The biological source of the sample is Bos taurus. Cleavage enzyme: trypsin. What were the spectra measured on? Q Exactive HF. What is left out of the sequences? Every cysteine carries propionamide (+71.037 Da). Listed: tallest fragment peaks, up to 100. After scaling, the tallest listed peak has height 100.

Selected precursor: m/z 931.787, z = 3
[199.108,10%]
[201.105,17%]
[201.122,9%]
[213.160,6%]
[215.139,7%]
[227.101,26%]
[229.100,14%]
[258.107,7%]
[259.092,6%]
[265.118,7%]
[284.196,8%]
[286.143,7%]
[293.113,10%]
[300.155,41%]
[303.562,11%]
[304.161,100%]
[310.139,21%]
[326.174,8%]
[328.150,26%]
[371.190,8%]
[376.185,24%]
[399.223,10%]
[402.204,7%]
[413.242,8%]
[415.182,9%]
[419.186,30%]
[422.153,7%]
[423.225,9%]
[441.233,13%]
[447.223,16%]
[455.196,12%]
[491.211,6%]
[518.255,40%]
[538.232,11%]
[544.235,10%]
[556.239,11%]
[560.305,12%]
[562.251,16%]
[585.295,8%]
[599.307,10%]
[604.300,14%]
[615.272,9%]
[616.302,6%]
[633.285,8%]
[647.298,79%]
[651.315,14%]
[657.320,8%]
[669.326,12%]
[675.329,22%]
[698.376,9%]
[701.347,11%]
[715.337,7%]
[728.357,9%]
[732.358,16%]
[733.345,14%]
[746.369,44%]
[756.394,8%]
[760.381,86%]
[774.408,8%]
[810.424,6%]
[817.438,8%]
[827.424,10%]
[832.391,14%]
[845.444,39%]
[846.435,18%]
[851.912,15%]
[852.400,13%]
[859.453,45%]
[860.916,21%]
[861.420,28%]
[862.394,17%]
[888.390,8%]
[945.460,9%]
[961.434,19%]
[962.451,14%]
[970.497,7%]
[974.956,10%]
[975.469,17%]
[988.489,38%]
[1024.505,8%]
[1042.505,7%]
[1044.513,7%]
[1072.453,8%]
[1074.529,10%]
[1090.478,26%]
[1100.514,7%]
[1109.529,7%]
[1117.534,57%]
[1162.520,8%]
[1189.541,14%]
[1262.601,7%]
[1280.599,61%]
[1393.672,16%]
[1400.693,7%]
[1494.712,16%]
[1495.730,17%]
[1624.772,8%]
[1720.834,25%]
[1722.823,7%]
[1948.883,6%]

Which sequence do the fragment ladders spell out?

The precursor's neutral mass is 2792.339 Da, given m/z 931.787 and charge 3+.

y ladder (C-terminus first), start = water + proton (19.018):
y2 304.161: +285.143 = a gap, perhaps E + R, or V + W
y3 419.186: +115.025 = D
y4 518.255: +99.069 = V
y5 647.298: +129.043 = E
y6 760.381: +113.083 = L/I
y7 859.453: +99.072 = V
y8 988.489: +129.036 = E
y9 1117.534: +129.045 = E
y10 1280.599: +163.065 = Y
y11 1393.672: +113.073 = L/I
y12 1494.712: +101.040 = T
y ion 1948.883: +454.171 = unidentified residues
Subtracting the last y ion from MH+: 844.46 = unidentified residues

b series, read from the N-terminus, starting from a proton (1.007):
b ion 300.155: +299.148 = a gap, perhaps L/I + W
b ion 447.223: +147.068 = F
b ion 562.251: +115.028 = D
b ion 675.329: +113.078 = L/I
b ion 746.369: +71.040 = A
b ion 845.444: +99.075 = V
b ion 1400.693: +555.249 = unidentified residues

Together the steps give [299.148 Da]FDLAV[454.171 Da]TLYEEVLEVD[285.143 Da], with each open stretch written as its mass. I and L are not distinguished.

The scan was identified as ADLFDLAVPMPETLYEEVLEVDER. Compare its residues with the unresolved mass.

299.148: ADL, 299.148 by calculation
454.171: PMPE, 454.189 by calculation
285.143: ER, 285.144 by calculation
The whole peptide comes to 2792.347 Da, against 2792.339 measured.

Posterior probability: 99%
Annotated peaks:
* 304.161 = y2
* 419.186 = y3
* 518.255 = y4
* 647.298 = y5
* 760.381 = y6
* 859.453 = y7
* 988.489 = y8
* 1117.534 = y9
* 1280.599 = y10
* 1393.672 = y11
* 1494.712 = y12
* 1720.834 = y14
* 860.916 = y14^2+
* 1948.883 = y16
* 974.956 = y16^2+
* 1024.505 = y17^2+
* 300.155 = b3
* 447.223 = b4
* 562.251 = b5
* 675.329 = b6
* 746.369 = b7
* 845.444 = b8
* 1400.693 = b13
* 970.497 = y8-18
* 1100.514 = y9-17
* 1262.601 = y10-18
* 851.912 = y14-18^2+
* 852.400 = y14-17^2+
* 544.235 = b5-18
* 657.320 = b6-18
* 728.357 = b7-18
* 827.424 = b8-18
* 1495.730 = b14-18
* 817.438 = a8
* 199.108 = int(PE-28)
* 201.105 = int(PM-28)
* 213.160 = int(VL)
* 215.139 = int(TL)
* 227.101 = int(PE)
* 229.100 = int(PM)
* 259.092 = int(EE)
* 265.118 = int(YE-28)
* 284.196 = int(LAV)
* 293.113 = int(YE)
* 310.139 = int(PET-18)
* 328.150 = int(PET)
* 376.185 = int(DLF)
* 399.223 = int(DLAV)
* 422.153 = int(YEE)
* 441.233 = int(PETL)
* 455.196 = int(PMPE)
* 491.211 = int(DLFD)
* 556.239 = int(PMPET)
* 604.300 = int(PETLY)
* 669.326 = int(PMPETL)
* 861.420 = y14^2+ M+1